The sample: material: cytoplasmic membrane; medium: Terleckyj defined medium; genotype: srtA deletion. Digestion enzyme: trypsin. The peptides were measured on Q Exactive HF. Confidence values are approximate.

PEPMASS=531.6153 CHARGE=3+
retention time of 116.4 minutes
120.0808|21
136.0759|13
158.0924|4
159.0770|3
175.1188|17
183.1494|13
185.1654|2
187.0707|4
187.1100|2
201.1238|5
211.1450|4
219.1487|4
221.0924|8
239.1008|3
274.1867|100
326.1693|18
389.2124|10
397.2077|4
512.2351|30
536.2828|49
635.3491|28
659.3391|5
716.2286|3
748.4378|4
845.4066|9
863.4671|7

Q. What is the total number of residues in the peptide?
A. The peptide is 14 residues long.

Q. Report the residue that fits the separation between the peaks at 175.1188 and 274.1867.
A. They sit 99.0679 apart, and that matches valine (V) (residue mass 99.0684).

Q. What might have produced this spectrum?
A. YGLPLDADLVFDVR 99%

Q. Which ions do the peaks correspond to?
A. Imm-F = 120.0808, Imm-Y = 136.0759, y1-NH3 = 158.0924, int DA-CO = 159.0770, y1 = 175.1188, int LP-CO = 183.1494, int DA = 187.0707, int LP = 211.1450, b2 = 221.0924, y2 = 274.1867, int PLD = 326.1693, y3 = 389.2124, int PLDA = 397.2077, int PLDAD = 512.2351, y4 = 536.2828, y5 = 635.3491, b6 = 659.3391, y6 = 748.4378, b8 = 845.4066, y7 = 863.4671

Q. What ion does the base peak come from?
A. The peak at m/z 274.1867 belongs to y2, i.e. the last 2 residues (VR), charge 1+.

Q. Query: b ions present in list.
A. b2, b6 and b8.